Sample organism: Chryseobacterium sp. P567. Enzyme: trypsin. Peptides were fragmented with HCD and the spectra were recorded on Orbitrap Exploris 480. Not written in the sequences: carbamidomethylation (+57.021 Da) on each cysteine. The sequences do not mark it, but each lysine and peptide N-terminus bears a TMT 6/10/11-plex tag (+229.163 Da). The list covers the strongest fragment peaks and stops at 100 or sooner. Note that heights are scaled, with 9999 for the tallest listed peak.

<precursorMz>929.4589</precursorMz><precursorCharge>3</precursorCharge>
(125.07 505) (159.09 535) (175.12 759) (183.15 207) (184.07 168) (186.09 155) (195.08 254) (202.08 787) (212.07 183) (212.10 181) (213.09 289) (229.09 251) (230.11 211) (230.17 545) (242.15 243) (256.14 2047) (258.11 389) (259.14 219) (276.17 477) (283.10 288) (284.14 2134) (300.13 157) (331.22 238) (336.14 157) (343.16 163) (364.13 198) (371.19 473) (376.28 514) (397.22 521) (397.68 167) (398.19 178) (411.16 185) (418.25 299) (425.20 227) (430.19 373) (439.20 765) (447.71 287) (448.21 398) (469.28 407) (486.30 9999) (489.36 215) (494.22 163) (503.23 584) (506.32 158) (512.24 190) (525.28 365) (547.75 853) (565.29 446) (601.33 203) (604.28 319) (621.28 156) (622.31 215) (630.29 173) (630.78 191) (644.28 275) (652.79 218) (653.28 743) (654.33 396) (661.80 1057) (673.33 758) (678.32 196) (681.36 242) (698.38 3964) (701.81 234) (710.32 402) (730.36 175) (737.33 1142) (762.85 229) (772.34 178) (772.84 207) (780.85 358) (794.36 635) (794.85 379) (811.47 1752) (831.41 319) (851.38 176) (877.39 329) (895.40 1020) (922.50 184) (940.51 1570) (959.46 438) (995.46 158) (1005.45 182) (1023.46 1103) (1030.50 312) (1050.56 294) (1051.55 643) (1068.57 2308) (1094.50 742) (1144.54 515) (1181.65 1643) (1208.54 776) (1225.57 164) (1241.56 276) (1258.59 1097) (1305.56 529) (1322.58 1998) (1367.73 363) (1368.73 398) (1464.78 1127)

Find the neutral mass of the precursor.
M = (m/z − 1.00728) × 3 = 2785.355 Da.

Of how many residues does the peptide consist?
Length: 23 residues.

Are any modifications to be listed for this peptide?
Yes. Modification entry: oxidation on M3.

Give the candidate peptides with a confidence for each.
* TSM[+15.9949]GDGTQANNPWLQELPDPITR [0.99]

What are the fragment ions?
175.12 is y1, 276.17 is y2, 486.30 is y4, 601.33 is y5, 698.38 is y6, 811.47 is y7, 940.51 is y8, 1068.57 is y9, 1181.65 is y10, 1367.73 is y11, 1464.78 is y12, 331.22 is b1, 418.25 is b2, 565.29 is b3, 622.31 is b4, 737.33 is b5, 794.36 is b6, 895.40 is b7, 1023.46 is b8, 1094.50 is b9, 1208.54 is b10, 1322.58 is b11, 259.14 is y2-NH3, 469.28 is y4-NH3, 681.36 is y6-NH3, 922.50 is y8-H2O, 1050.56 is y9-H2O, 1051.55 is y9-NH3, 673.33 is b5-CH4SO, 730.36 is b6-CH4SO, 831.41 is b7-CH4SO, 877.39 is b7-H2O, 959.46 is b8-CH4SO, 1005.45 is b8-H2O, 1030.50 is b9-CH4SO, 1144.54 is b10-CH4SO, 1258.59 is b11-CH4SO, 1305.56 is b11-NH3, 995.46 is a8, 186.09 is int AN, 212.10 is int NP, 213.09 is int PD, 229.09 is int NN, 230.11 is int TQ, 242.15 is int LQ, 256.14 is int PW-CO, 258.11 is int QE, 284.14 is int PW, 300.13 is int ANN, 371.19 is int LQE, 397.22 is int PWL, 398.19 is int NPW, 525.28 is int PWLQ, 654.33 is int PWLQE, 159.09 is immonium W, 230.17 is whole tag, 1368.73 is y11 isotope

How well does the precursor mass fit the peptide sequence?
Theoretical m/z 929.4587; mass error +0.2 ppm.

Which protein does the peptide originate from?
4Fe-4S dicluster domain-containing protein (EU348_18225, A0A411DRM4, Chryseobacterium indologenes), residues 555 to 577 (not unique: other genes encoding it, 1).

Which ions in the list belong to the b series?
b1, b2, b3, b4, b5, b6, b7, b8, b9, b10 and b11.